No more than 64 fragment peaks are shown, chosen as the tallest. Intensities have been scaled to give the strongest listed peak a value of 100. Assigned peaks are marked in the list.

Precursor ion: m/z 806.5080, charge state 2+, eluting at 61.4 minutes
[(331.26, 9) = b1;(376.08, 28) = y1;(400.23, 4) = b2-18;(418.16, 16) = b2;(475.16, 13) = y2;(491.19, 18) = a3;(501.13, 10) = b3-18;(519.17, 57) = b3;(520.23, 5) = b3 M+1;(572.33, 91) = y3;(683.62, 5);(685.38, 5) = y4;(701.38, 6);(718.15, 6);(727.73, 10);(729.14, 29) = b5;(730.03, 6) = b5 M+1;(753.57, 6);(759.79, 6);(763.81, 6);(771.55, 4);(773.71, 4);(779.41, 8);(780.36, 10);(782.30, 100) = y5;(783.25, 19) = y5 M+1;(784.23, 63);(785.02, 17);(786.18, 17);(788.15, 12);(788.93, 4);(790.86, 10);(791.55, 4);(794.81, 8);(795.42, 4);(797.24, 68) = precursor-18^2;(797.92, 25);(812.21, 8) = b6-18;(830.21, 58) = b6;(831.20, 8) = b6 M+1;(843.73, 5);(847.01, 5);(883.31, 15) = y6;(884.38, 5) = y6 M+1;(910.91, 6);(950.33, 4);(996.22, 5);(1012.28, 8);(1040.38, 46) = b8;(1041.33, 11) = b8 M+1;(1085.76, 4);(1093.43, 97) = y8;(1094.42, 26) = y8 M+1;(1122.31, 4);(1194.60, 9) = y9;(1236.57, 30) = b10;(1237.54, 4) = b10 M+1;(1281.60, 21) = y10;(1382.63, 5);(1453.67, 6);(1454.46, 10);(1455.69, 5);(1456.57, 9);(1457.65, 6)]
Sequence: [TMT6plex]-TSTPLTPLPVK[TMT6plex]
Assignment confidence: very strong
Elemental formula: C69[13C]8H132N14[15N]2O20
Monoisotopic mass: 1611.0013 Da
Precursor mass error: +0.1 ppm
Intensity explained: 72%
Bond coverage: 9 of 10
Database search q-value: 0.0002
Protein: [F-actin]-monooxygenase MICAL3 (Mical3, Q8CJ19)
Location: 1287-1297
Neutral mass: 1611.001 Da
Residues the ladder does not order: P4-L5

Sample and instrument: Derived from Mus musculus. enzyme=trypsin. Fragmentation used: CID. Low-resolution MS/MS; allow 0.5 m/z on fragment masses.